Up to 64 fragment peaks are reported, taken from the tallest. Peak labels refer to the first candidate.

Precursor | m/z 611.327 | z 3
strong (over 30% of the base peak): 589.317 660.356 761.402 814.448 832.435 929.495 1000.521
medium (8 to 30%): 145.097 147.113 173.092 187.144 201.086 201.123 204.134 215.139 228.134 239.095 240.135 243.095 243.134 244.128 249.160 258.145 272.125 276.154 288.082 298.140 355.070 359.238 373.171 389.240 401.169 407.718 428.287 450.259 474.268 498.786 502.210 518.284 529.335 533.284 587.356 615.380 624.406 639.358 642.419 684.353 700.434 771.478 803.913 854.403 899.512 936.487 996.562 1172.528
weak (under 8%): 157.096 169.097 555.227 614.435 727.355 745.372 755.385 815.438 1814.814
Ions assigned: 147.11 (y1+ +K), 276.15 (y2+ +E), 389.24 (y3+ +I), 518.28 (y4+ +E), 589.32 (y5+ +A), 660.36 (y6+ +A), 761.40 (y7+ +T), 832.44 (y8+ +A), 428.29 (b4+), 529.34 (b5+ +T), 642.42 (b6+ +I), 929.50 (b9+ +GDD), 1000.52 (b10+ +A), 258.15 (y2-H2O+), 407.72 (y8-H2O++), 624.41 (b6-H2O+), 145.10 (internal AT-CO), 173.09 (internal AT), 187.14 (internal TI-CO), 201.09 (internal AE), 201.12 (internal VT), 215.14 (internal TI), 243.13 (internal EI), 244.13 (internal AAT), 272.13 (internal AAE), 288.08 (internal GDD), 373.17 (internal TAAE), 401.17 (internal IGDD)
Rank 1: KVTVTIGDDAATAAEIEK (almost certain, 99%)
Mods: none
Share of listed intensity explained: 63%
Backbone bonds with an ion: 12 of 17
Residues whose order the peaks leave open: K1-V4, G7-D9

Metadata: Conditions of this sample: organism: Bdellovibrio bacteriovorus; material: cells; extract: whole cell extract; method: Q Exactive, HCD, 120 min gradient. The protein sample was treated with trypsin for digestion. Precursors were fragmented using HCD.